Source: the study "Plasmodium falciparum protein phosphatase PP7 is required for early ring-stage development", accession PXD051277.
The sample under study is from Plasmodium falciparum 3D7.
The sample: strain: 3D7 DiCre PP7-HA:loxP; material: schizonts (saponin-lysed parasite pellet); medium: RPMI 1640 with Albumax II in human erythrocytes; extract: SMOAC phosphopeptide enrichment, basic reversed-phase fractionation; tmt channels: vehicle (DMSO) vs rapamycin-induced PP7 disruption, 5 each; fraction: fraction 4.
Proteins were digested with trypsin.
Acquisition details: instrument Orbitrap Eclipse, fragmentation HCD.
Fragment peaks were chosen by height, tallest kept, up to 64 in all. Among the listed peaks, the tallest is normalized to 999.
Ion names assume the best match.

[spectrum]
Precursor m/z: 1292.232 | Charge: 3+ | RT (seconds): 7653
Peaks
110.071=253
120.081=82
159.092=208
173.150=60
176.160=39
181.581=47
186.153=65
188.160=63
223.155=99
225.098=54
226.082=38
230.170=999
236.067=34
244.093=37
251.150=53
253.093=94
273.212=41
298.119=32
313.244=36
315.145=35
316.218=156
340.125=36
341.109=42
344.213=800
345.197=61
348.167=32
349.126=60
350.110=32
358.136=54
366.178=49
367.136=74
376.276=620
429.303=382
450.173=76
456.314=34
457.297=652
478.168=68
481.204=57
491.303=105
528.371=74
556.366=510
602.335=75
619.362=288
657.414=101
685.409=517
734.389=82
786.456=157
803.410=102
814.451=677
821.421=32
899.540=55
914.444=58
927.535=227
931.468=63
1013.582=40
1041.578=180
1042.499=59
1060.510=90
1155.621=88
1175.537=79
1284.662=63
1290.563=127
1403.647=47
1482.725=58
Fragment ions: 376.276 y1, 491.303 y2, 619.362 y3, 734.389 y4, 344.213 b1, 457.297 b2, 556.366 b3, 685.409 b4, 814.451 b5, 927.535 b6, 1041.578 b7, 1155.621 b8, 1284.662 b9, 602.335 y3-NH3, 803.410 y5-H3PO4, 931.468 y6-H3PO4, 1060.510 y7-H3PO4, 1175.537 y8-H3PO4, 1290.563 y9-H3PO4, 1403.647 y10-H3PO4, 1482.725 b11-CH4SO, 316.218 a1, 429.303 a2, 528.371 a3, 657.414 a4, 786.456 a5, 899.540 a6, 1013.582 a7, 223.155 HI-CO internal, 225.098 DH-CO internal, 226.082 NE-H2O internal, 244.093 NE internal, 251.150 HI internal, 253.093 DH internal, 315.145 WQ internal, 340.125 NNE-H2O internal, 358.136 NNE internal, 366.178 DHI internal, 367.136 NDH internal, 481.204 DHID internal, 110.071 immonium H, 120.081 immonium F, 159.092 immonium W, 230.170 whole tag
Candidates:
* [+229.1629]-NIVEELNNEM[+15.9949]DFWQNDHIDDEQS[+79.9663]DQDK[+229.1629], probability 98%
Elemental formula: C154[13C]8H243N40[15N]2O64PS
Theoretical neutral mass: 3873.6719 Da
Cleavages seen: 13 of 26
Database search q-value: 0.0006
Species: Plasmodium falciparum
Neutral mass: 3873.674 Da